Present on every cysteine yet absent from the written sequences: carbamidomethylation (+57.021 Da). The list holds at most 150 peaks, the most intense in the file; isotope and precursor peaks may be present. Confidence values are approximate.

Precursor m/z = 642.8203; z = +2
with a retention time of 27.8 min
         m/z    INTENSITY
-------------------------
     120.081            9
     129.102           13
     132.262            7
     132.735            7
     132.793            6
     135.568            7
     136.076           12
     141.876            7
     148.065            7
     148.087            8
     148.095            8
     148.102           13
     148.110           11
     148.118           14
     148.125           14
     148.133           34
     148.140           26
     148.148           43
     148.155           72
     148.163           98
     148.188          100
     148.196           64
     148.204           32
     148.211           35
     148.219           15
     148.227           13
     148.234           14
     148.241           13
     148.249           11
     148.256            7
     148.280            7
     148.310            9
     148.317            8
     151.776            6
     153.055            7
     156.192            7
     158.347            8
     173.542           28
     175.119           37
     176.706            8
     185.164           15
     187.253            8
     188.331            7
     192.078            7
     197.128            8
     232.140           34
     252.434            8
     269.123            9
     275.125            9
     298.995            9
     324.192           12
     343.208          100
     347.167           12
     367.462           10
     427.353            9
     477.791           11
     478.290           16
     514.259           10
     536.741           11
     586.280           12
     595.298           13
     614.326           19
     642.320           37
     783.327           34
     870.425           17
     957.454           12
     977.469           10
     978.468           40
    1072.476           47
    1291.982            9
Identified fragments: y1 = 175.119, y3 = 343.208, y5 = 595.298, y7 = 870.425, y8 = 957.454, y9 = 1072.476, y9^2 = 536.741, y10^2 = 586.280, a2 = 185.164, imm(F) = 120.081
Putative peptide: LVDSFQHDPAR (secure)
Modified residues: none
Molecular formula: C56H85N17O18
Calculated mass: 1283.6258 Da
Intensity explained: 19%
Bonds covered: 7 of 10
Measured neutral mass: 1283.626 Da
Residues whose order the peaks leave open: F5-Q6, H7-D8, P9-A10

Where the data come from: Cleaved with trypsin. The mass spectrometer used for acquisition was Orbitrap Fusion.